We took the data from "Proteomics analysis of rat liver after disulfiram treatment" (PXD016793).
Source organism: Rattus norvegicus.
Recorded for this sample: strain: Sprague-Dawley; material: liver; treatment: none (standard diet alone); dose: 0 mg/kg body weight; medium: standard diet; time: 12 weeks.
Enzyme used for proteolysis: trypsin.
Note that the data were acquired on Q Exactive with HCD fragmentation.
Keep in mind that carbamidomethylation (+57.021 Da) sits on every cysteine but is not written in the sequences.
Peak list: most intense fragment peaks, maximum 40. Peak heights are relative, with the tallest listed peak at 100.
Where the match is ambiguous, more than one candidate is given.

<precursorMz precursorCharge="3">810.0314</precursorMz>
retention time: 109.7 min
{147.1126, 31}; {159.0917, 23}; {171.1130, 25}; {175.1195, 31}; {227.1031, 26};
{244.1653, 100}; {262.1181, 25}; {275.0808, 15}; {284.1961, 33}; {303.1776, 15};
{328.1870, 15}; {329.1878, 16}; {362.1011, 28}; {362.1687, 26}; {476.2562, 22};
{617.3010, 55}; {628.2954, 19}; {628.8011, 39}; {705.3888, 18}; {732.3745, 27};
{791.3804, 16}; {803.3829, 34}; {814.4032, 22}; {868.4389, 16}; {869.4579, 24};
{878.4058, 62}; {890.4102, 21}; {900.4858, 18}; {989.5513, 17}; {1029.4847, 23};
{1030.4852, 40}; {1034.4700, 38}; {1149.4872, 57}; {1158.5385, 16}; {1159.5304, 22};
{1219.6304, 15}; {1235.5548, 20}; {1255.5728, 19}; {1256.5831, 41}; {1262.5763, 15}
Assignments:
175.12 → y1 +R
303.18 → y2 +Q
617.30 → y5 +GQE
803.38 → y6 +W
890.41 → y7 +S
1034.47 → y9 +GS
1149.49 → y10 +D
1262.58 → y11 +L
262.12 → b2 +FN
159.09 → W immonium
Plausible peptides:
1) FNESTIVCNTLDGSSWGQEQR | near certain
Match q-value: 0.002
From protein: Galectin-2 (Lgals2, Q9Z144)
Position in protein: 50-70
Residues the ladder does not order: F1-N2, E3-T10, G13-S14, G17-E19